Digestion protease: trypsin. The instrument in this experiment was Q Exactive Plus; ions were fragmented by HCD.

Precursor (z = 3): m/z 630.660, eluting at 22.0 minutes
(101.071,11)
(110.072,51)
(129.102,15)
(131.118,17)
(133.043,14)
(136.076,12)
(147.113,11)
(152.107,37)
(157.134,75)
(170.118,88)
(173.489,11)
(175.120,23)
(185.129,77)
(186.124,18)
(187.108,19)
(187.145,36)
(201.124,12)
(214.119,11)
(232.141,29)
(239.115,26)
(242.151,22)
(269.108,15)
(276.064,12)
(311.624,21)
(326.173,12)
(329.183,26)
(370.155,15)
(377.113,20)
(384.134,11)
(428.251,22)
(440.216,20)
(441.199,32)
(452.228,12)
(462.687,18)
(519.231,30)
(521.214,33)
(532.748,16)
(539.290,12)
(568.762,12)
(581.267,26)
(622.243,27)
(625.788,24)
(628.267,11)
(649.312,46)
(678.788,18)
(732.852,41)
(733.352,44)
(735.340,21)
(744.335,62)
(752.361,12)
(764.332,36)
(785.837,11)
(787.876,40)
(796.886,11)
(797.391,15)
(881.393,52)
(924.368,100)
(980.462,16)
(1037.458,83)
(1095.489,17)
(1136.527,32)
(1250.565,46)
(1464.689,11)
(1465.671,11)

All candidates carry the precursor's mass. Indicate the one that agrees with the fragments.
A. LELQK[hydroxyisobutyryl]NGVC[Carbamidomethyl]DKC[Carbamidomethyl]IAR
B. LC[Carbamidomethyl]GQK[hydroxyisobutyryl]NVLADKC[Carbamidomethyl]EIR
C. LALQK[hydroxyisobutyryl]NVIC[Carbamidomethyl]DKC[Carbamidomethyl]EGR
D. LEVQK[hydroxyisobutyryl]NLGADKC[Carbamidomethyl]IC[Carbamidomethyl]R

LALQK[hydroxyisobutyryl]NVIC[Carbamidomethyl]DKC[Carbamidomethyl]EGR, labeled C.

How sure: probable, 90%
Matched peaks: 101.07 (Imm-Q), 133.04 (Imm-C(cam)), 157.13 (a2), 175.12 (y1), 185.13 (b2), 186.12 (internal-NV-28), 214.12 (internal-NV), 232.14 (y2), 242.15 (internal-LQ), 276.06 (internal-C[Carbamidomethyl]D), 329.18 (internal-K[hydroxyisobutyryl]N), 428.25 (internal-K[hydroxyisobutyryl]NV), 462.69 (y7(2+)), 519.23 (y8(2+)), 521.21 (y4), 568.76 (y9(2+)), 625.79 (y10(2+)), 649.31 (y5), 732.85 (y11(2+)), 733.35 (y11(2+) isotope), 764.33 (y6), 787.88 (y12-18(2+)), 796.89 (y12(2+)), 797.39 (y12(2+) isotope), 924.37 (y7), 1037.46 (y8), 1136.53 (y9), 1250.57 (y10), 1464.69 (y11)